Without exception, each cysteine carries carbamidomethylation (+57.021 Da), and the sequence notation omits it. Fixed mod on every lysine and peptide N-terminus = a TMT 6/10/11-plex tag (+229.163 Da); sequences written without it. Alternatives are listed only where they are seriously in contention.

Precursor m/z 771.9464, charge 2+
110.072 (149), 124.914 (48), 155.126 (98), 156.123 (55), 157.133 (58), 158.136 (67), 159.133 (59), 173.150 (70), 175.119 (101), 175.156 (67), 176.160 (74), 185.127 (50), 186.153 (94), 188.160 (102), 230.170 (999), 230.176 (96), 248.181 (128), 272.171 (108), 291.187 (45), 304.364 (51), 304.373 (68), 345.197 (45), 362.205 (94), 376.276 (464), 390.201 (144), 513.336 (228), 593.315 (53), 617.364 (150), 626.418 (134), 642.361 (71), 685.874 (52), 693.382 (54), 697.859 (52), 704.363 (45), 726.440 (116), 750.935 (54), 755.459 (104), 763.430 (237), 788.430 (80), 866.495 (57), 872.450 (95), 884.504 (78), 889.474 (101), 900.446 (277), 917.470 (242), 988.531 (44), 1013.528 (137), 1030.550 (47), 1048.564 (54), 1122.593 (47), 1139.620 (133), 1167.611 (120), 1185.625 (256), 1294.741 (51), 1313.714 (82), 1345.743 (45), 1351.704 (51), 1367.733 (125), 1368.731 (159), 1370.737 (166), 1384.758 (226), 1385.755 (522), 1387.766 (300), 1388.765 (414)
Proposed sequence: CLREEIHK
Estimated confidence: very high, 99%
Not ruled out: n/a
Mods: only the fixed ones
Calculated mass: 1541.8754 Da
Share of listed intensity explained: 45%
Bond coverage: 6 of 7
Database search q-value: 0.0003
Measured neutral mass: 1541.878 Da
Stretches of unproven order: L2-R3
Annotated peaks: 230.170 whole tag, 376.276 y1+, 900.446 b5-NH3+, 917.470 b5+, 763.430 precursor-NH3++, 513.336 y2+, 110.072 H immonium, 390.201 b1+, 1013.528 b6-NH3+, 626.418 y3+, 1139.620 a7+, 1167.611 b7+, 755.459 y4+, 889.474 a5+, 362.205 a1+, 788.430 b4+, 884.504 y5+, 642.361 b3-NH3+, 866.495 y5-H2O+, 1030.550 b6+

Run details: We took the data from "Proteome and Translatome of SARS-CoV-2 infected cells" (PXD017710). Sample: Homo sapiens. The sample: run type: fraction series; material: cells; fraction: 4. Protein cleavage by trypsin. These are HCD spectra acquired on Q Exactive HF.